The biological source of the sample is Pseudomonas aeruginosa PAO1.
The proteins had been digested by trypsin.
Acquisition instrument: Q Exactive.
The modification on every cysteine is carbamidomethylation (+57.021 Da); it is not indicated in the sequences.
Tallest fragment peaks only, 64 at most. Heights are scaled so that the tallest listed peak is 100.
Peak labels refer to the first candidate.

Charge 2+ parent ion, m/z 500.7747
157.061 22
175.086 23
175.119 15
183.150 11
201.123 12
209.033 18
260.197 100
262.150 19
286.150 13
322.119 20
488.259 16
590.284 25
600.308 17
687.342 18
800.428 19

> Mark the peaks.
175.119: y1 +R
600.308: y5
687.342: y6 +S
800.428: y7 +L
201.123: b2 +VT
286.150: y2-NH3

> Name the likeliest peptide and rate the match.
VTLSPAEQR
Reliability: 99%
Runners-up: none found

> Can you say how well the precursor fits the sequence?
Computed m/z 500.7747, giving -0.1 ppm error.